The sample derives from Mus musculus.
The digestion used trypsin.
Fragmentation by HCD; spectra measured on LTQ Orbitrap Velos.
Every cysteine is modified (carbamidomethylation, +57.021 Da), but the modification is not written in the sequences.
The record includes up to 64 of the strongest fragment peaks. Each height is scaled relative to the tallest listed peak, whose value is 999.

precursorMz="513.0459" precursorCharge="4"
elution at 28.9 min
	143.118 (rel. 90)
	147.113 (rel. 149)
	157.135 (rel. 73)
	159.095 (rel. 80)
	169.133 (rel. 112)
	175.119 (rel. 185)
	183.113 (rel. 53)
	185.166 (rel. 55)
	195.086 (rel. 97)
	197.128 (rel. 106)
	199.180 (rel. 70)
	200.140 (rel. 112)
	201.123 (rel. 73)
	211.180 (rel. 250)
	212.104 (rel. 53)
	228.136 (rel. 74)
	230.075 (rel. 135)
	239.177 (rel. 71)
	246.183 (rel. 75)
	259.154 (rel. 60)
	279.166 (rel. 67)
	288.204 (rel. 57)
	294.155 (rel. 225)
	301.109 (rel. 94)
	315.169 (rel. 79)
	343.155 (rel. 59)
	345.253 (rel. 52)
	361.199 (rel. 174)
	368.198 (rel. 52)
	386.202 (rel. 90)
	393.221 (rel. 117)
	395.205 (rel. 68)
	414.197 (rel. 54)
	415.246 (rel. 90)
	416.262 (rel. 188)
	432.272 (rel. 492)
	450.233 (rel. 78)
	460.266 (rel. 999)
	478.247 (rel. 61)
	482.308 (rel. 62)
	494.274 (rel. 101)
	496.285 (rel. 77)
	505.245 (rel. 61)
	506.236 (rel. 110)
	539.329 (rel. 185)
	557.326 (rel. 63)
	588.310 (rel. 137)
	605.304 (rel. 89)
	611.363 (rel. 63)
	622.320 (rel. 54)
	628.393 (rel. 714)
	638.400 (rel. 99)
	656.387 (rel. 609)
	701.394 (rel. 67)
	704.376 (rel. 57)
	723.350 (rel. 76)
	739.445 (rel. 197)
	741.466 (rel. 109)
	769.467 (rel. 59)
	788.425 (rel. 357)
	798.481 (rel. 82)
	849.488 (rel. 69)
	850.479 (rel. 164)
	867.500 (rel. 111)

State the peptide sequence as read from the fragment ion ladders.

The precursor at m/z 513.0459 with charge 4+ has a neutral mass of 2048.154 Da.

Beginning at water plus a proton (19.018), read the y ions from the C-terminus:
y1 147.113: +128.095 = K
y2 246.183: +99.070 = V
y3 345.253: +99.070 = V
y4 482.308: +137.055 = H
y5 539.329: +57.021 = G
y6 638.400: +99.071 = V
y7 739.445: +101.045 = T
y8 867.500: +128.055 = Q
Taking the last y ion from MH+ leaves 1181.66 = a stretch of undetermined residues

The b series is read from the N-terminus and starts from a proton (1.007):
b? 361.199: +360.192 = a stretch of undetermined residues
b? 460.266: +99.067 = V
b? 557.326: +97.060 = P
b? 656.387: +99.061 = V
b? 769.467: +113.080 = L/I

From b 769.467, y 867.500 and the neutral mass: 413.20 = a stretch of undetermined residues

From these steps alone: [gap 360.192]VPVL[gap 413.20]QTVGHVVK. L is written for L/I.

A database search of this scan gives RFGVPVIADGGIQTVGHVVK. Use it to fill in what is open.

The gap of 360.192 is RFG, calculated 360.191.
The gap of 413.20 is ADGGI, calculated 413.191.
The peptide's calculated mass is 2048.153 Da.

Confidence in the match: high, 99%
Peak identities:
* 147.113 = y1
* 228.136 = int. GGI
* 230.075 = int. DGG
* 246.183 = y2
* 279.166 = b5++
* 294.155 = int. VGH
* 345.253 = y3
* 361.199 = b3
* 386.202 = int. QTVG
* 393.221 = int. VGHV
* 395.205 = int. TVGH
* 432.272 = a4
* 460.266 = b4
* 482.308 = y4
* 539.329 = y5
* 557.326 = b5
* 628.393 = a6
* 638.400 = y6
* 656.387 = b6
* 739.445 = y7
* 769.467 = b7
* 849.488 = y8-H2O
* 850.479 = y8-NH3
* 867.500 = y8